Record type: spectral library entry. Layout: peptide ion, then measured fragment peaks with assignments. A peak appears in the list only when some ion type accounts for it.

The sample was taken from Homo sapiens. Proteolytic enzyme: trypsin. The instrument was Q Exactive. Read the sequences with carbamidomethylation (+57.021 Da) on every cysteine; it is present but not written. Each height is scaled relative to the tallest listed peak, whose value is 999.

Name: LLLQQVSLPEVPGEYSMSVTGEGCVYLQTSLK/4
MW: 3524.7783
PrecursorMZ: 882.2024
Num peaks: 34
129.102 155 y1-H2O
133.043 126 imm(C(cam))
136.076 309 imm(Y)
147.113 382 y1
199.180 160 a2
227.175 165 b2
244.093 164 internal GEG
260.197 328 y2
284.124 566 internal PGE
298.177 146 internal SLP
326.171 388 internal PEV
347.229 222 y3
419.194 145 internal MSVT
447.187 236 internal PGEY
448.276 353 y4
483.293 127 internal LLQQ
534.221 185 internal PGEYS
576.335 292 y5
596.378 137 b5
609.288 184 internal PEVPGE
665.263 148 internal PGEYSM
689.420 469 y6
695.448 203 b6
764.464 299 b7-H2O
782.479 237 b7
852.482 999 y7
877.551 284 b8-H2O
895.560 440 b8
951.552 437 y8
1153.537 166 y21 2+
1168.602 486 y10
1354.661 261 y12
1455.714 322 y13
1456.722 325 y13 13C
Estimated confidence: 99%